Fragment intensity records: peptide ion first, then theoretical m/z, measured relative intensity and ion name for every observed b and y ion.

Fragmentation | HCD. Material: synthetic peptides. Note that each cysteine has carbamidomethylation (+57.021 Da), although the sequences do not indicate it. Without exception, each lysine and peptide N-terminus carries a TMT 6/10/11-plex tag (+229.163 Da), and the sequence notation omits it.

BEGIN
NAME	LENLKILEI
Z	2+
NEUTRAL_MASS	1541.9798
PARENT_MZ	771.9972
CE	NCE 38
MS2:
#1 (343.254 32) (b1)
#2 (472.297 31) (b2)
#3 (528.845 100) (b5^2+)
#4 (585.387 95) (b6^2+)
#5 (586.340 18) (b3)
#6 (641.929 85) (b7^2+)
#7 (699.424 21) (b4)
#8 (706.450 86) (b8^2+)
#9 (844.570 15) (y5)
#10 (957.655 7) (y6)
#11 (1056.682 3) (b5)
#12 (1071.698 10) (y7)
#13 (1200.740 15) (y8)
END

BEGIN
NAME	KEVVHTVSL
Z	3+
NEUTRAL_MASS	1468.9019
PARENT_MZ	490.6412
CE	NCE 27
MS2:
#1 (110.071 9) (imm. H)
#2 (132.102 13) (y1)
#3 (219.134 70) (y2)
#4 (294.218 2) (b1^2+)
#5 (318.202 9) (y3)
#6 (358.739 4) (b2^2+)
#7 (408.273 11) (b3^2+)
#8 (419.250 4) (y4)
#9 (457.807 43) (b4^2+)
#10 (526.337 100) (b5^2+)
#11 (556.309 2) (y5)
#12 (576.861 98) (b6^2+)
#13 (626.395 50) (b7^2+)
#14 (669.911 13) (b8^2+)
#15 (914.608 4) (b4)
END

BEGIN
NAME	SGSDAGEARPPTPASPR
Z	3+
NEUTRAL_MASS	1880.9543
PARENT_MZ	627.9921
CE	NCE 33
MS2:
#1 (411.727 14) (y8^2+)
#2 (525.296 86) (y10^2+)
#3 (530.765 71) (b9^2+)
#4 (576.283 57) (b4)
#5 (653.847 100) (y13^2+)
#6 (762.386 14) (b14^2+)
#7 (805.902 29) (b15^2+)
#8 (822.447 57) (y8)
#9 (833.384 43) (b7)
END

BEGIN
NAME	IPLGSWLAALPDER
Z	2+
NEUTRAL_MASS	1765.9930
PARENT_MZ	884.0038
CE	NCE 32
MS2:
#1 (175.119 8) (y1)
#2 (304.162 57) (y2)
#3 (343.254 100) (b1)
#4 (440.307 2) (b2)
#5 (516.241 8) (y4)
#6 (553.391 3) (b3)
#7 (610.413 2) (b4)
#8 (629.325 3) (y5)
#9 (697.445 2) (b5)
#10 (700.362 3) (y6)
#11 (712.880 7) (y13^2+)
#12 (771.400 4) (y7)
#13 (883.524 10) (b6)
#14 (996.608 2) (b7)
#15 (1067.645 2) (b8)
#16 (1070.563 1) (y9)
#17 (1138.682 3) (b9)
#18 (1157.595 1) (y10)
#19 (1214.616 3) (y11)
#20 (1251.766 4) (b10)
#21 (1424.753 23) (y13)
#22 (1463.846 3) (b12)
END

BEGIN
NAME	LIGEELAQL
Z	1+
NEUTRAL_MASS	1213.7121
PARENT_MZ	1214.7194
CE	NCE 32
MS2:
#1 (260.160 2) (y2)
#2 (343.254 61) (b1)
#3 (456.338 49) (b2)
#4 (513.360 14) (b3)
#5 (642.402 46) (b4)
#6 (771.445 100) (b5)
#7 (872.472 3) (y8)
#8 (884.529 79) (b6)
#9 (955.566 75) (b7)
#10 (1083.625 38) (b8)
END